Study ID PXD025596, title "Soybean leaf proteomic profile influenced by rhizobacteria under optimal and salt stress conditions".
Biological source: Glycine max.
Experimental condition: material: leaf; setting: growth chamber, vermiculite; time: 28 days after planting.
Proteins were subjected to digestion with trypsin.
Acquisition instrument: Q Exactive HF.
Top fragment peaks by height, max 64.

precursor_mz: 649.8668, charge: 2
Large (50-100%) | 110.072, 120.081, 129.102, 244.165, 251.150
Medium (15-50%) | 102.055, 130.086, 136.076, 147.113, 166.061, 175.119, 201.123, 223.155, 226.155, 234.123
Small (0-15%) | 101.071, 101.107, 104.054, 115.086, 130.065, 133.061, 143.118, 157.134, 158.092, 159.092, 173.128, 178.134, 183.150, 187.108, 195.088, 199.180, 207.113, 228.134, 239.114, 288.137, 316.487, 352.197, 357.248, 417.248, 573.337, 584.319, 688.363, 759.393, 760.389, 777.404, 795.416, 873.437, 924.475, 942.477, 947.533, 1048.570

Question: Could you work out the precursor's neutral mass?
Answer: 1297.719 Da, found by subtracting 1.00728 from the m/z and multiplying the difference by 2.

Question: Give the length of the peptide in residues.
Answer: A total of 12 residues.

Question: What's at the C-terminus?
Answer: K, lysine.

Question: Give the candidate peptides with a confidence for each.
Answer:
1. LHTGVGMVFLPK | firm, 99%

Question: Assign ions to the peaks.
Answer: 101.107 = immonium K, 104.054 = immonium M, 110.072 = immonium H, 120.081 = immonium F, 129.102 = y1-H2O, 130.086 = y1-NH3, 147.113 = y1, 223.155 = a2, 226.155 = y2-H2O, 239.114 = int HT, 244.165 = y2, 251.150 = b2, 288.137 = int VGM, 352.197 = b3, 357.248 = y3, 584.319 = y11-H2O++, 777.404 = b8-H2O, 795.416 = b8, 924.475 = b9-H2O, 942.477 = b9, 947.533 = y9, 1048.570 = y10

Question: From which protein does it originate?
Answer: glutamate synthase (ferredoxin) (LOC548016, I1N8S9), residues 176 to 187.